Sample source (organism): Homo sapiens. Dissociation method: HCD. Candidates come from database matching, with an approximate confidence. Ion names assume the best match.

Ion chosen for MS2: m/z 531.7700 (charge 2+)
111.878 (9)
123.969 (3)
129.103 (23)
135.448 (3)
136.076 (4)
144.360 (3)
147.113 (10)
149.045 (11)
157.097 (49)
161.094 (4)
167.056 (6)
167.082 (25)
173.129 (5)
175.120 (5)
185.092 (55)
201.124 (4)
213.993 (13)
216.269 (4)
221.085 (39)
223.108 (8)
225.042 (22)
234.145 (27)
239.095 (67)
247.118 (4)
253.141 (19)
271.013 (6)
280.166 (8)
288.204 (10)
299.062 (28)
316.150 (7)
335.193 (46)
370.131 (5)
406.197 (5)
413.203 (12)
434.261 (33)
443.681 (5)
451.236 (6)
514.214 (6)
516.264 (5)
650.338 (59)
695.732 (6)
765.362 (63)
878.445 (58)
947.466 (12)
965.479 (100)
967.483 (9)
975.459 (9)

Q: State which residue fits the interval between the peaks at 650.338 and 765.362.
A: The interval measures 115.024 and matches aspartate (D), residue mass 115.027.

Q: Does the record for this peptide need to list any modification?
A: Negative.

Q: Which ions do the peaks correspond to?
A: y9 (965.48), y7 (765.36), y6 (650.34), y8 (878.45), b2 (185.09), a2 (157.10), y3 (335.19), y4 (434.26), y2 (234.15), b2-H2O (167.08), y1-H2O (129.10), y9-H2O (947.47), b4 (413.20), y1 (147.11), b3-H2O (280.17), int(SLD) (316.15), int(SL-CO) (173.13), int(SL) (201.12)

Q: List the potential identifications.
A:
1. PSLDSEVTSK (0.99)

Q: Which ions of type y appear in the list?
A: y1, y2, y3, y4, y6, y7, y8 and y9.

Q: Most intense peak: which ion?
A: The peak at m/z 965.479 is the ion y9, which here means the last 9 residues (SLDSEVTSK), charge 1+.

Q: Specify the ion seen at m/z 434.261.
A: Assignment for m/z 434.261: y4, i.e. the last 4 residues (VTSK), charge 1+.

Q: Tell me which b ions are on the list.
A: b2 and b4.